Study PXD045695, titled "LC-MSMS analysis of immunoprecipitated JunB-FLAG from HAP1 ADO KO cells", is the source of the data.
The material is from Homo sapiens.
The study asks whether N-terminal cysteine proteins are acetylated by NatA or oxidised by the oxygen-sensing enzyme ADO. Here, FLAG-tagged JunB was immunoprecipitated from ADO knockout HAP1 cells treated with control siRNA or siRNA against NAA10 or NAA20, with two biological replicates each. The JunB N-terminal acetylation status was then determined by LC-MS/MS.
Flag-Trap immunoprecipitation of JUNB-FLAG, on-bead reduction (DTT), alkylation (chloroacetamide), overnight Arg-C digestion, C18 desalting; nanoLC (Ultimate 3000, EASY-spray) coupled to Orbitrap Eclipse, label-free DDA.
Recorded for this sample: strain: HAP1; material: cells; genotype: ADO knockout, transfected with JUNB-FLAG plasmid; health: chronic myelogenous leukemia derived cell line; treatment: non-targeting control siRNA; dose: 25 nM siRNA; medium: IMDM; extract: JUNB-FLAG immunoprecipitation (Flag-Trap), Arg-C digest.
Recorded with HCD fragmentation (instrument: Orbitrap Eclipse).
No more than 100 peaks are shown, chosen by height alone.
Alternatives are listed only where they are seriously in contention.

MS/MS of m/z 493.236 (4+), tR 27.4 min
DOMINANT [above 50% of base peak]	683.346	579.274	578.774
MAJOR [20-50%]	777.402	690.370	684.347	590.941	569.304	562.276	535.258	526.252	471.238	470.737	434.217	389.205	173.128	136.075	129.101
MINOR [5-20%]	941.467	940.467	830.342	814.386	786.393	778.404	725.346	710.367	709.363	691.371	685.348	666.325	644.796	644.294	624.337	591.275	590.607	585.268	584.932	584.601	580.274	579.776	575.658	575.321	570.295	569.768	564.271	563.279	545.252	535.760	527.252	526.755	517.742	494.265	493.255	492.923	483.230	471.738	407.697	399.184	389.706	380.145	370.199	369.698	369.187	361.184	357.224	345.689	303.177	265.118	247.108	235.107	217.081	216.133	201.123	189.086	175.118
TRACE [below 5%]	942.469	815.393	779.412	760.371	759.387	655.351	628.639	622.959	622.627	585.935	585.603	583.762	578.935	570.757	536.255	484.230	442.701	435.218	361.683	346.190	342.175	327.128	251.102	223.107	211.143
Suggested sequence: SIRPDNMSEYSKQMQR
Match probability: 0.99
Modified residues: none | Intensity explained: 81% | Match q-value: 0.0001 | Measured neutral mass: 1968.915 Da
Peak identities: {"175.118": "y1+", "303.177": "y2+", "434.217": "y3+", "562.276": "y4+", "690.370": "y5+", "345.689": "y5++", "777.402": "y6+", "389.205": "y6++", "940.467": "y7+", "470.737": "y7++", "535.258": "y8++", "578.774": "y9++", "644.294": "y10++", "590.607": "y14+++", "201.123": "b2+", "357.224": "b3+", "569.304": "b5+", "683.346": "b6+", "342.175": "b6++", "814.386": "b7+", "407.697": "b7++", "545.252": "y4-NH3+", "759.387": "y6-H2O+", "760.371": "y6-NH3+", "526.252": "y8-H2O++", "569.768": "y9-H2O++", "666.325": "b6-NH3+", "399.184": "b7-NH3++", "442.701": "b8-NH3++", "173.128": "a2+", "655.351": "a6+", "786.393": "a7+", "189.086": "internal-SE-CO", "216.133": "internal-SK", "217.081": "internal-SE", "223.107": "internal-YS-CO", "251.102": "internal-YS", "327.128": "internal-PDN", "369.187": "internal-RPD", "380.145": "internal-SEY", "483.230": "internal-RPDN", "136.075": "immonium Y", "346.190": "y5++ iso1", "389.706": "y6++ iso1", "435.218": "y3+ iso1", "471.238": "y7++ iso1", "471.738": "y7++ iso2", "484.230": "internal-RPDN iso1", "526.755": "y8-H2O++ iso1", "527.252": "y8-H2O++ iso2", "535.760": "y8++ iso1", "563.279": "y4+ iso1", "579.274": "y9++ iso1", "579.776": "y9++ iso2", "580.274": "y9++ iso3", "590.941": "y14+++ iso1", "591.275": "y14+++ iso2", "644.796": "y10++ iso1", "684.347": "b6+ iso1", "685.348": "b6+ iso2", "691.371": "y5+ iso1", "778.404": "y6+ iso1", "779.412": "y6+ iso2", "815.393": "b7+ iso1", "941.467": "y7+ iso1", "942.469": "y7+ iso2"}